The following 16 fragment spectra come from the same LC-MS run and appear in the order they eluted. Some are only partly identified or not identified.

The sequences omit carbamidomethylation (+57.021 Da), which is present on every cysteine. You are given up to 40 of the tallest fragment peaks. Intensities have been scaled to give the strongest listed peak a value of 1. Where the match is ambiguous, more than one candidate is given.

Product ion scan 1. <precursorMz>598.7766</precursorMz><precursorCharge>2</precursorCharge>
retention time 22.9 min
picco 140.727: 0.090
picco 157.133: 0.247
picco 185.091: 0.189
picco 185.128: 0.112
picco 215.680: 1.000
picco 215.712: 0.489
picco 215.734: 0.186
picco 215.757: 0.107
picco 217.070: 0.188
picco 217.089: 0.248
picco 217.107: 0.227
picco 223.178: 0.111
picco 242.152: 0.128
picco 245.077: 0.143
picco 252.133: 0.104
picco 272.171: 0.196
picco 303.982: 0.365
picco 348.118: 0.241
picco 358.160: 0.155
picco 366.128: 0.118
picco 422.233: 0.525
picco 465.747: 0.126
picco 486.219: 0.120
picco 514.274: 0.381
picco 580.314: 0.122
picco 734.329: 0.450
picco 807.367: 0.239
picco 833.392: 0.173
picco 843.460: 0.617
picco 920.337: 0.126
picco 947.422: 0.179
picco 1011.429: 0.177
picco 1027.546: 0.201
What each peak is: no assignments
Likeliest peptide: no peptide assigned

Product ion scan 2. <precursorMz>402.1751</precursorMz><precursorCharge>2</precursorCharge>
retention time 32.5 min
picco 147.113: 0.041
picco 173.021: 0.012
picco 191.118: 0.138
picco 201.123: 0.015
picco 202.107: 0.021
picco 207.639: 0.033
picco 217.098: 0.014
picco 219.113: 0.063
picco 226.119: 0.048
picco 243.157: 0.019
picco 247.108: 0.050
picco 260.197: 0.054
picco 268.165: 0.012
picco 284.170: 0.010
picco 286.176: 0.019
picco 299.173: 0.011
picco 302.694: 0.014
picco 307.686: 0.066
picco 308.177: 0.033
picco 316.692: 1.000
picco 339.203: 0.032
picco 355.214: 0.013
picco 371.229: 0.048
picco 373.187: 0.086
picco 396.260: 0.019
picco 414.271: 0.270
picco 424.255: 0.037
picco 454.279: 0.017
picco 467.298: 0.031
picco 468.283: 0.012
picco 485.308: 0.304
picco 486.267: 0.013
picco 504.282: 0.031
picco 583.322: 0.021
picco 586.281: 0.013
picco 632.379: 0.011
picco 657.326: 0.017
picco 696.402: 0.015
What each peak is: no assignments
Likeliest peptide: none found

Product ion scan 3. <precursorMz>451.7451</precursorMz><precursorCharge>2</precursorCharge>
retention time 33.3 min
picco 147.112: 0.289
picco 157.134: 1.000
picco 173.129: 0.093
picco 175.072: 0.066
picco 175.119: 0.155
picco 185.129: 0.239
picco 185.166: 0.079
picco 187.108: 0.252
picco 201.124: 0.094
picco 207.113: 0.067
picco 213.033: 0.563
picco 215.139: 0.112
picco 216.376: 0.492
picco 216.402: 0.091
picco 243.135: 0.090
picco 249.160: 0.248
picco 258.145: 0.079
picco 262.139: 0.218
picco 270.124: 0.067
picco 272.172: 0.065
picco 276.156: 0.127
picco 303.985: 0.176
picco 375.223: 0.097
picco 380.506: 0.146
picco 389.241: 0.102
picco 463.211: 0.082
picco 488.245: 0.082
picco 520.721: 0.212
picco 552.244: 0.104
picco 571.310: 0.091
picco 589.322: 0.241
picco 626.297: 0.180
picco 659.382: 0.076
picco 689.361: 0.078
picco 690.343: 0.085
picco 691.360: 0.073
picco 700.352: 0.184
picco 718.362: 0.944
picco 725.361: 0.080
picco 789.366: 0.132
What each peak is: 157.134 (a2) | 718.362 (y6) | 147.112 (y1) | 589.322 (y5) | 185.129 (b2) | 700.352 (y6-H2O) | 276.156 (y2) | 215.139 (int IE-CO) | 389.241 (y3) | 571.310 (y5-H2O) | 243.135 (int IE) | 258.145 (y2-H2O)
Likeliest peptide: AIEAELEK (probable)
Precursor mass error: -0.0 ppm; Explained intensity: 46%

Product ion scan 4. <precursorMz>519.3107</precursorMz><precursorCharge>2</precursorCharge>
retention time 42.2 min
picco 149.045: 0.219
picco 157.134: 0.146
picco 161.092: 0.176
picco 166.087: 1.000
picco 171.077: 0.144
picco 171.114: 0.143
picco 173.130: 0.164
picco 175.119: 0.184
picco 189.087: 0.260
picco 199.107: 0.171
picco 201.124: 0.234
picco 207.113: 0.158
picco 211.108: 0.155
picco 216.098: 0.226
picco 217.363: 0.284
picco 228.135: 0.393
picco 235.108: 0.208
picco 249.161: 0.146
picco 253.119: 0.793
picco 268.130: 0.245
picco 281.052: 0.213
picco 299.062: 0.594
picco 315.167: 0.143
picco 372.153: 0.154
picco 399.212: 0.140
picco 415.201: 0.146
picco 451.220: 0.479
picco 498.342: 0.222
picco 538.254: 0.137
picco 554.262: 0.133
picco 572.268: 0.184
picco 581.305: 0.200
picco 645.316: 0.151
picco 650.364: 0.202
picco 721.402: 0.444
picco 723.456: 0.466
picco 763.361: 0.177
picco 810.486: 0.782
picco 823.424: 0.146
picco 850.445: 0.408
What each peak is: 810.486 (y7) | 723.456 (y6) | 228.135 (b2) | 498.342 (y4) | 175.119 (y1) | 211.108 (b2-NH3) | 315.167 (b3)
Likeliest peptide: VQSPQPLLR (likely)

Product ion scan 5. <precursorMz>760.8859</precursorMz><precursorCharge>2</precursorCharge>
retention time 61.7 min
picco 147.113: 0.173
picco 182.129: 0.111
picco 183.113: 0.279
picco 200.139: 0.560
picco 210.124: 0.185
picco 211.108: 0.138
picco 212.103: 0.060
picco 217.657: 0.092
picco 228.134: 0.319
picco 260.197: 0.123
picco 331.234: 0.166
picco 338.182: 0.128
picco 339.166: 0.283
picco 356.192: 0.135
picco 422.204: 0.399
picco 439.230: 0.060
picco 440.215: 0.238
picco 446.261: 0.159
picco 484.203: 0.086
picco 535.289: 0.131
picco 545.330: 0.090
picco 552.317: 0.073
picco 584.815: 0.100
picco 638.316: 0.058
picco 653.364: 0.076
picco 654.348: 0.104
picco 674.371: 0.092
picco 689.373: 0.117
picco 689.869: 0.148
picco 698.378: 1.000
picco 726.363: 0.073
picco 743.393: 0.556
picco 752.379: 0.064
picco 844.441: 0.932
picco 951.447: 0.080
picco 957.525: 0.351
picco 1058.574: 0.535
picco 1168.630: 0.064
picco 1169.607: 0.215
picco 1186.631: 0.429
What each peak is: no assignments
Likeliest peptide: no reliable match

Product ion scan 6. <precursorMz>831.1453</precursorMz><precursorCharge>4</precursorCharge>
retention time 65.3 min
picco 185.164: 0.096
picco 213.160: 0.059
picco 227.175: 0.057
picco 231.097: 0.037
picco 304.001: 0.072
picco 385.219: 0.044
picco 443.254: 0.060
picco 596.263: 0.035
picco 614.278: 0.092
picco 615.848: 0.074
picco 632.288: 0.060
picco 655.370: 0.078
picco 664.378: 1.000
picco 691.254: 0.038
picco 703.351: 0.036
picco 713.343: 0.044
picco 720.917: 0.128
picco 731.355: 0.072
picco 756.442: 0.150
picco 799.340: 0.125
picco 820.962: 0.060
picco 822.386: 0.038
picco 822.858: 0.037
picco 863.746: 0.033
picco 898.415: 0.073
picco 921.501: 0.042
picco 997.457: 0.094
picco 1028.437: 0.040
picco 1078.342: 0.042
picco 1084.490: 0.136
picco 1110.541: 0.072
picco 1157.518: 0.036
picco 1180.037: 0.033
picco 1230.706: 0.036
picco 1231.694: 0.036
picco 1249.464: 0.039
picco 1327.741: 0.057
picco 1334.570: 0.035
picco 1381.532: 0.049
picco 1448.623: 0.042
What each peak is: no assignments
Likeliest peptide: unknown

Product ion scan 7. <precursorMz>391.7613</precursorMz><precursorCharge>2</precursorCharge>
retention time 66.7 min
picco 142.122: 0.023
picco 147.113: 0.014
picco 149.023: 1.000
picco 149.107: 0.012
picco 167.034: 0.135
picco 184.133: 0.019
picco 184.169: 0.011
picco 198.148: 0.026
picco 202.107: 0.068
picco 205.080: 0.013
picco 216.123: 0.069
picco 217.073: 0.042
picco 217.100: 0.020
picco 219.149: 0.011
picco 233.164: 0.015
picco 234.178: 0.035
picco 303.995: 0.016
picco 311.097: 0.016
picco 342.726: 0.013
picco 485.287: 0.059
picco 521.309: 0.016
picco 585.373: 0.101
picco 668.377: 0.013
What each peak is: no assignments
Likeliest peptide: none found

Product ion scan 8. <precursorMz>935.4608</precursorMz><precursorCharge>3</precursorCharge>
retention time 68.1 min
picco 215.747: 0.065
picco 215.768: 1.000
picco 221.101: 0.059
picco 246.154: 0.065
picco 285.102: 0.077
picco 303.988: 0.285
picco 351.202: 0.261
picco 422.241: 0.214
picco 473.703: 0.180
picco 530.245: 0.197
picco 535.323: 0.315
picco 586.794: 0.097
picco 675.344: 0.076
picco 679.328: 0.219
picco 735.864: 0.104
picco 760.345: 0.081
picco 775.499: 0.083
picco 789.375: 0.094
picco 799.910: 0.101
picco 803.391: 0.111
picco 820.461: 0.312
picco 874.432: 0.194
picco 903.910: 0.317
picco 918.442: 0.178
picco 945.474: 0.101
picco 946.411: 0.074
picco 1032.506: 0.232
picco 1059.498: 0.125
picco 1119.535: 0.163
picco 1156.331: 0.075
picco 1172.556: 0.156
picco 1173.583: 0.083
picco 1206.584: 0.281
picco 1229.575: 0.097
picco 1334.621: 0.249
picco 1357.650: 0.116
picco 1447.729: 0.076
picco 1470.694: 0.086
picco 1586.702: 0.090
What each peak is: 1206.584 (y12) | 1334.621 (y13) | 1032.506 (y10) | 679.328 (b12²⁺) | 530.245 (b9²⁺) | 874.432 (y8) | 473.703 (b8²⁺) | 1119.535 (y11) | 1172.556 (b10) | 1059.498 (b9) | 1357.650 (b12) | 803.391 (y7) | 735.864 (b13²⁺) | 799.910 (b14²⁺) | 945.474 (y9) | 586.794 (b10²⁺) | 1229.575 (b11) | 760.345 (b6) | 675.344 (y6) | 1447.729 (y14) | 946.411 (b8) | 246.154 (y2)
Likeliest peptide: HHQEEVGELLGQIQSSSAAQTQAEAR (confident)
Precursor mass error: +4.3 ppm; Explained intensity: 46%; Taxon: Bos taurus

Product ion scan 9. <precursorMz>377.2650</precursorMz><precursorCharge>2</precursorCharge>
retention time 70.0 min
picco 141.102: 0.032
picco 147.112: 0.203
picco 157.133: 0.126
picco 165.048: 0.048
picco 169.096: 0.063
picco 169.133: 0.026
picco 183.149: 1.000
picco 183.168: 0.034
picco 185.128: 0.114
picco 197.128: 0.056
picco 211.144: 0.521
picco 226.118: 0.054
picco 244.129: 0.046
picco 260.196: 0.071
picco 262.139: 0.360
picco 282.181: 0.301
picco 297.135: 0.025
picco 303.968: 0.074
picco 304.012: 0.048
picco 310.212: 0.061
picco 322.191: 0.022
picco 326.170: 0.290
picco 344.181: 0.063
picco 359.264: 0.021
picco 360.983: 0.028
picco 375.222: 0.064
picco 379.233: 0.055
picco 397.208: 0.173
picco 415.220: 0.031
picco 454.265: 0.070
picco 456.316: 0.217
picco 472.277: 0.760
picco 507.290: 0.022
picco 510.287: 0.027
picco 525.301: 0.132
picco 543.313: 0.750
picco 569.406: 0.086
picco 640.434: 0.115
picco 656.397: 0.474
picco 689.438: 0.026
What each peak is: 456.316 (y4) | 147.112 (y1) | 157.133 (a2) | 640.434 (y6) | 185.128 (b2) | 569.406 (y5) | 260.196 (y2) | 359.264 (y3)
Likeliest peptide: IAIPVLK (likely) / IALPVIK (unlikely)
Mass alone cannot separate the I and L versions.

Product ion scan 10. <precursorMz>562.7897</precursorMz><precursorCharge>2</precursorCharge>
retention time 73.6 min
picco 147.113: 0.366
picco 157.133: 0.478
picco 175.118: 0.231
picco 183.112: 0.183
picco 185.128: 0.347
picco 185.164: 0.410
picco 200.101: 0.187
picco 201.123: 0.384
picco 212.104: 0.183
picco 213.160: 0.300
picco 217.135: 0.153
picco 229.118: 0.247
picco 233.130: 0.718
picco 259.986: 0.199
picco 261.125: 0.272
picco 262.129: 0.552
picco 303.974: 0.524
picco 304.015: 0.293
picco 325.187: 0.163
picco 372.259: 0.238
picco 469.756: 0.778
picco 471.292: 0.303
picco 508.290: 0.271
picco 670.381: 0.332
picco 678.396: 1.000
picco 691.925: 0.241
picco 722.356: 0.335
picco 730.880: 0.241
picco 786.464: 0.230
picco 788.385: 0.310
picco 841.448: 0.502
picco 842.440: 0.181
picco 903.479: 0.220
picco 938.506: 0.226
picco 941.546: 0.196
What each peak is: 678.396 (y6) | 469.756 (y8²⁺) | 841.448 (y7) | 508.290 (y4) | 175.118 (y1) | 938.506 (y8)
Likeliest peptide: DAPYGLSFVR (probable)
Precursor mass error: -1.2 ppm; Explained intensity: 26%; Taxon: Bos taurus

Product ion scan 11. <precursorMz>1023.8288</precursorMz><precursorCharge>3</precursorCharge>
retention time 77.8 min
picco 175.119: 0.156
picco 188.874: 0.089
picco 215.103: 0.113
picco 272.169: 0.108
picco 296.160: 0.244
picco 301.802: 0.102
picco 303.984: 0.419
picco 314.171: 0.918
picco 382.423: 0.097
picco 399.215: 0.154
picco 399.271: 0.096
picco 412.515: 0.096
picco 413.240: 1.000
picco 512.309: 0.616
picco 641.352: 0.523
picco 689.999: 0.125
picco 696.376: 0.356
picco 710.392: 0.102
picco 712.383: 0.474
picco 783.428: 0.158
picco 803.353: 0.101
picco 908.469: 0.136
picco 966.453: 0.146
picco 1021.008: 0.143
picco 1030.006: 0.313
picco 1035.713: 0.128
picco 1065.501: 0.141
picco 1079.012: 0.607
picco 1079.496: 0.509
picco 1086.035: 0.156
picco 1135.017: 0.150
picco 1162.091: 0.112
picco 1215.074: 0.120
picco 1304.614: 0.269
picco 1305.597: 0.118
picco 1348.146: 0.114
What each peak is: no assignments
Likeliest peptide: unknown

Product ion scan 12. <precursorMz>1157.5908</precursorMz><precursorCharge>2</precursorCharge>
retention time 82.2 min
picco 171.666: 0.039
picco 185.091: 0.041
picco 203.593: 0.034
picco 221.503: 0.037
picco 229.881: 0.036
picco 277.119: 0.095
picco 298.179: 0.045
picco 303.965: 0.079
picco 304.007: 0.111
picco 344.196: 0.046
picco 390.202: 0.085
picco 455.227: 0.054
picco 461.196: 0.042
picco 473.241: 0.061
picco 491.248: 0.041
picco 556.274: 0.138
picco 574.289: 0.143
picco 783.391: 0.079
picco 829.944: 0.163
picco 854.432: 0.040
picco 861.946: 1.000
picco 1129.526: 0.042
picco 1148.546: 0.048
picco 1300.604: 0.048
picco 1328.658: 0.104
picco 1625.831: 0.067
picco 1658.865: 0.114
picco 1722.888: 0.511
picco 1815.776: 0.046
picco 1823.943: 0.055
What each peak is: no assignments
Likeliest peptide: unknown

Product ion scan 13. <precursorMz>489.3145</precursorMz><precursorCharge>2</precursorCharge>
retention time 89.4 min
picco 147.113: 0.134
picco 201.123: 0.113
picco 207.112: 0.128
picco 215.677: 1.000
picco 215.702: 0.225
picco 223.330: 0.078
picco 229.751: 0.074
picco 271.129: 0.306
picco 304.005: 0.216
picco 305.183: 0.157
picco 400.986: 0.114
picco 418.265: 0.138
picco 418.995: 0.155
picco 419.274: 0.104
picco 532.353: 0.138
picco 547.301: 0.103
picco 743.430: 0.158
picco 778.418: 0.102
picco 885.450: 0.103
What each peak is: no assignments
Likeliest peptide: unidentified

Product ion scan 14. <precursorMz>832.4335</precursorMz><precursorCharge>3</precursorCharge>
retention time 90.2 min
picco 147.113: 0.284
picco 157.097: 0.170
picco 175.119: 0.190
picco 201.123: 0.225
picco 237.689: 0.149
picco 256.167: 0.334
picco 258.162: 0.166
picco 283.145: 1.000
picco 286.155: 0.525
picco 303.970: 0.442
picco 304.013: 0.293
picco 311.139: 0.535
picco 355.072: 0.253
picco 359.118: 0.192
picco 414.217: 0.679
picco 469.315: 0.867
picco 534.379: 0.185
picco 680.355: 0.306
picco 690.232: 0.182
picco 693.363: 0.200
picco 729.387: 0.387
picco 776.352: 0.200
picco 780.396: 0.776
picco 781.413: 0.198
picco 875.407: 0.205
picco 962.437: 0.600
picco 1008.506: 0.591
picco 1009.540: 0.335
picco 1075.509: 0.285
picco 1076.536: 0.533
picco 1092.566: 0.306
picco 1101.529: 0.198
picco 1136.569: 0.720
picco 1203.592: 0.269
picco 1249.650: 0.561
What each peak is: no assignments
Likeliest peptide: unidentified
Some peaks fit a peptide that may have been co-isolated: VWQLQDLSFQTAAR/2 at m/z 831.94, with 175.119 (y1) | 286.155 (b2) | 414.217 (b3) | 693.363 (y6) | 780.396 (y7) | 1008.506 (y9) | 1136.569 (y10) | 1249.650 (y11)

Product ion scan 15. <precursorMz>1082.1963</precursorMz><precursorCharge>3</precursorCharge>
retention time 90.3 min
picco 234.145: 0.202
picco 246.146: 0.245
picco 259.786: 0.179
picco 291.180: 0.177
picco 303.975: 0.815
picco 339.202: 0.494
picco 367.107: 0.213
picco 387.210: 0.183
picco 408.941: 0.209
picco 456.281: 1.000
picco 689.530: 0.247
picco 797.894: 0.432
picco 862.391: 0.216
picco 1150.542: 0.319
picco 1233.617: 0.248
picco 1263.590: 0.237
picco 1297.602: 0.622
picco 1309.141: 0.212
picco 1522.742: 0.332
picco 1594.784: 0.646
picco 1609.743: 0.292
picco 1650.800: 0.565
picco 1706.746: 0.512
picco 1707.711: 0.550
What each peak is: 1594.784 (y15) | 1297.602 (y12) | 1650.800 (b16) | 339.202 (int IQP) | 797.894 (y15²⁺) | 1522.742 (b15) | 1150.542 (y11) | 1233.617 (y12-CH4SO) | 862.391 (y8-NH3) | 387.210 (b3)
Likeliest peptide: LLCGGGAAADRGYFIQPTVFGDVQDGM[+15.9949]TIAK (possible)

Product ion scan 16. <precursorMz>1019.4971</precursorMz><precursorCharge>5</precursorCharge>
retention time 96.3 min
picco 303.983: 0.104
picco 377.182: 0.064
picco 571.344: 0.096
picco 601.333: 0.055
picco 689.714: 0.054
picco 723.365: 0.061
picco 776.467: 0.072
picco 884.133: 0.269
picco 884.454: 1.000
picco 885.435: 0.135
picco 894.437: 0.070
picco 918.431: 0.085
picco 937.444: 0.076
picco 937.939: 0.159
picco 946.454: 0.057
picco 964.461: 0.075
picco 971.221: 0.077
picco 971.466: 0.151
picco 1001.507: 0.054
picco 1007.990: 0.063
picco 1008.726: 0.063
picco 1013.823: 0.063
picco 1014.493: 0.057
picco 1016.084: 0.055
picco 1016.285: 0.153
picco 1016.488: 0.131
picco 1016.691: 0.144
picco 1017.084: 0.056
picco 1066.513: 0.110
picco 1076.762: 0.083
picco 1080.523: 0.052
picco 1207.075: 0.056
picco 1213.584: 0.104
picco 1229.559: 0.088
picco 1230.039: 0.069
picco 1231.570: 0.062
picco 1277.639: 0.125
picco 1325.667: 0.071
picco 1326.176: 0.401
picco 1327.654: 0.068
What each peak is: no assignments
Likeliest peptide: not identified

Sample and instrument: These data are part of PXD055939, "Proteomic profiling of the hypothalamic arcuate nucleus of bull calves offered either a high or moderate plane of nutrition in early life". The sample is from Bos taurus. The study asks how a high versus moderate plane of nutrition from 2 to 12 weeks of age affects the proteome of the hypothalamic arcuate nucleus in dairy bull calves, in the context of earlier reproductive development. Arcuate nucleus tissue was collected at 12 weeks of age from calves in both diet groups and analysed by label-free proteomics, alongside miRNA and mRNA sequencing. Conditions of this sample: material: hypothalamic arcuate nucleus. Digestion was done with trypsin. Fragmentation was carried out by HCD, with Q Exactive HF as the instrument.